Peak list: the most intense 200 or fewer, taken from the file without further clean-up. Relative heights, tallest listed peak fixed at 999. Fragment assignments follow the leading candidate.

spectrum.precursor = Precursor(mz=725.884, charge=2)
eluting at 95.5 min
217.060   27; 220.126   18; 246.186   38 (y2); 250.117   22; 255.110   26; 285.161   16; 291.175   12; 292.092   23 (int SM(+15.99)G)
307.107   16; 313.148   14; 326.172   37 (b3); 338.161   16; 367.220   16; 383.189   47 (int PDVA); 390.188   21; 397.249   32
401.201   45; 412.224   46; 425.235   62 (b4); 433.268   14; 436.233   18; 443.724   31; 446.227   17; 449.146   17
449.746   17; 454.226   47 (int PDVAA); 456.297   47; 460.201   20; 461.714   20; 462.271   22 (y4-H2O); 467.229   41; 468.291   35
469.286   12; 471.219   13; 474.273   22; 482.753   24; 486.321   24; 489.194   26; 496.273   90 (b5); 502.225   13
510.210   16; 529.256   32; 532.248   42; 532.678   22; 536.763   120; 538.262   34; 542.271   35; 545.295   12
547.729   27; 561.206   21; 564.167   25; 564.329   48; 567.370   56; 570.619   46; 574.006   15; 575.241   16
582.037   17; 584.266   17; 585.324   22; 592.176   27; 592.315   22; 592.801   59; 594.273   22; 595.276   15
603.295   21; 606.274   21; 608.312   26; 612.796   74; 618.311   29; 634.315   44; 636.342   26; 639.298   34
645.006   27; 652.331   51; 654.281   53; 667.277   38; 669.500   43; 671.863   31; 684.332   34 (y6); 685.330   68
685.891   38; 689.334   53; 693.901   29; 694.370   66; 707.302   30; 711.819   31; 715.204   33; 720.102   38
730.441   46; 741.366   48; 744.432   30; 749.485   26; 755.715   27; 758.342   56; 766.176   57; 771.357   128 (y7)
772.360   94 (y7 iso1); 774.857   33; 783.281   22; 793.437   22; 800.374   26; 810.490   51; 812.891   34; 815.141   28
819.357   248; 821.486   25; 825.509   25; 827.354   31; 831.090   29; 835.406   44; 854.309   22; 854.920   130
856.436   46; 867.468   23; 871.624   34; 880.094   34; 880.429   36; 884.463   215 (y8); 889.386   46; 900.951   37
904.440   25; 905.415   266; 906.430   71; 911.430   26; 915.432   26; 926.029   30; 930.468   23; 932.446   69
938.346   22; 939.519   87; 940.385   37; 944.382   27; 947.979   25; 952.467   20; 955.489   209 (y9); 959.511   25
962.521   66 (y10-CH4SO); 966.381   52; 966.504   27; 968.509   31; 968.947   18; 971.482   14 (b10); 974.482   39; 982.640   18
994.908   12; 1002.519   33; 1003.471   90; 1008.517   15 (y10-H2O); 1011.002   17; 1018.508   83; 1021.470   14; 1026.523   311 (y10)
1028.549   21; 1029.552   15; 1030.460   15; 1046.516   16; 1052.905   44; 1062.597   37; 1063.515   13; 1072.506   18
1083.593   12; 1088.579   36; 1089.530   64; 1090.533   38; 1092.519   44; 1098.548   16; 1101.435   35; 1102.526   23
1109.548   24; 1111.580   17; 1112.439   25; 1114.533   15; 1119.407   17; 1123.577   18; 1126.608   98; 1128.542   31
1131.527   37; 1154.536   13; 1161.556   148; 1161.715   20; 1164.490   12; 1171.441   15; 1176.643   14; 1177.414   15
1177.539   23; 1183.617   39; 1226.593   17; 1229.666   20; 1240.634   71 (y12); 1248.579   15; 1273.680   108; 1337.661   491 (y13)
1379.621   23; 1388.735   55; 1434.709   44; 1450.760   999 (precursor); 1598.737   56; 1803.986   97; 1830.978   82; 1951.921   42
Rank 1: IPDVAALSM(+15.99)GFSVK
Confidence: confident, 99%
Share of listed intensity explained: 32%
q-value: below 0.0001
Neutral mass: 1449.753 Da
Order not shown by the fragments: M9-G10, F11-S12, V13-K14

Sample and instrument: Organism(s): Homo sapiens. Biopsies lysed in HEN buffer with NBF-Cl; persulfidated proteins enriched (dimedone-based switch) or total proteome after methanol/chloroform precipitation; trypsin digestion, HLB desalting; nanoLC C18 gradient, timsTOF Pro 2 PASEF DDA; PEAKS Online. Recorded for this sample: material: esophageal biopsy. The sample was digested using trypsin. For these measurements the instrument was timsTOF Pro 2.